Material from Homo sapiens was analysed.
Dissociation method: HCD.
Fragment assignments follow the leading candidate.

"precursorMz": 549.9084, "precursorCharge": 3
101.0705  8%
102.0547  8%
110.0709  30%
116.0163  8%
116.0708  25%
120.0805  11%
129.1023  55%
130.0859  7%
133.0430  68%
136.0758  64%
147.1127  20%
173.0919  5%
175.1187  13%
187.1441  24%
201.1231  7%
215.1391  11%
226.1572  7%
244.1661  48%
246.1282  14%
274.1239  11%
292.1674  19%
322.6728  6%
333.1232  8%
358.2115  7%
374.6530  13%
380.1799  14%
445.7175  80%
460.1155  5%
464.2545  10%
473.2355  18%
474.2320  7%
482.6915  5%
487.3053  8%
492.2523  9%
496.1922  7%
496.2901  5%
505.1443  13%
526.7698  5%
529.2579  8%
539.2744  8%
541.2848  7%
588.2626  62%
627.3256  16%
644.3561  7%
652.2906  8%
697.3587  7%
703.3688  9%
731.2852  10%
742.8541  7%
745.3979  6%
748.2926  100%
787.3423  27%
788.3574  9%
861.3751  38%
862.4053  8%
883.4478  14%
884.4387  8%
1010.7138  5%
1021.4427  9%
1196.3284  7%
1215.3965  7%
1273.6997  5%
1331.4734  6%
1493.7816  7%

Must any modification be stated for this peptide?
Yes, specifically carbamidomethylation on C6 and carbamidomethylation on C8.

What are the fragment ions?
147.1127 y1; 244.1661 y2; 358.2115 y3; 473.2355 y4; 588.2626 y5; 748.2926 y6; 374.6530 y6 2+; 861.3751 y7; 292.1674 b2; 787.3423 b6; 129.1023 y1-H2O; 130.0859 y1-NH3; 226.1572 y2-H2O; 173.0919 int. TA; 246.1282 int. C[+57.0215]L-CO; 274.1239 int. C[+57.0215]L; 333.1232 int. TAC[+57.0215]; 133.0430 Imm-C(cam); 136.0758 Imm-Y

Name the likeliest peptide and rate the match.
YKYTAC[+57.0215]LC[+57.0215]DDNPK
Posterior probability: 0.99

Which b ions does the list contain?
b2 and b6.

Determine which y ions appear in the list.
y1, y2, y3, y4, y5, y6 and y7.

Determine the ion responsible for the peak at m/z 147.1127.
At m/z 147.1127 the ion is y1, which denotes the last residue (K), charge 1+.